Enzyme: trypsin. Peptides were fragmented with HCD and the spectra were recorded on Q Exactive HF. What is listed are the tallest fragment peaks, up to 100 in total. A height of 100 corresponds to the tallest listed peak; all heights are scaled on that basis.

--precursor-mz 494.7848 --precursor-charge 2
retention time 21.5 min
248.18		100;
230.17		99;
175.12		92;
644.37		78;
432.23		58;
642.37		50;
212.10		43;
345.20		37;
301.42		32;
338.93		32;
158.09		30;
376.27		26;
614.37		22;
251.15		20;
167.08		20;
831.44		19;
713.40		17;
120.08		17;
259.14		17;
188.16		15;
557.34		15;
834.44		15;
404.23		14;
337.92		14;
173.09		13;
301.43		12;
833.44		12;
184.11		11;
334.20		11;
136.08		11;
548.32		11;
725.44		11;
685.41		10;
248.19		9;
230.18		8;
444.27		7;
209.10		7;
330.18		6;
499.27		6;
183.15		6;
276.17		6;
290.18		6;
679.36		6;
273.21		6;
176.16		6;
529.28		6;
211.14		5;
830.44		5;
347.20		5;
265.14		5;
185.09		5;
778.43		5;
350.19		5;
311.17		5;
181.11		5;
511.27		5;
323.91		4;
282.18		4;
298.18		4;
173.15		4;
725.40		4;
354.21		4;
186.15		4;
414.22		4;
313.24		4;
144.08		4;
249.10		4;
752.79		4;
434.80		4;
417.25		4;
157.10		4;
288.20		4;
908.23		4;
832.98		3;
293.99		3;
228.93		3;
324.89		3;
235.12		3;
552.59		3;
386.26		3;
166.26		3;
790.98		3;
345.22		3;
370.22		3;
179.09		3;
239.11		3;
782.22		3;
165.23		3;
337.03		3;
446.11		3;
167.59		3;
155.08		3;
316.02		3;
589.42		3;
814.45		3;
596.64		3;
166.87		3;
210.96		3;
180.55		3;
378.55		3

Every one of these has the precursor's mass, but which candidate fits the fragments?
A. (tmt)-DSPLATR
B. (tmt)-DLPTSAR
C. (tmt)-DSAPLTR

(tmt)-DSPLATR, choice A. The number of matched b and y ions is 11 for A, 4 for B and 8 for C.

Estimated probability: 99%
Peak identities:
y1-NH3 158.09
y1 175.12
tag ion 230.17
y2-NH3 259.14
y2 276.17
internal PLA 282.18
internal SPL 298.18
y3-NH3 330.18
b1 345.20
y3 347.20
a2 404.23
b2-H2O 414.22
b2 432.23
b3-H2O 511.27
b3 529.28
y5 557.34
a4 614.37
b4 642.37
y6 644.37
a5 685.41
b5 713.40
b6 814.45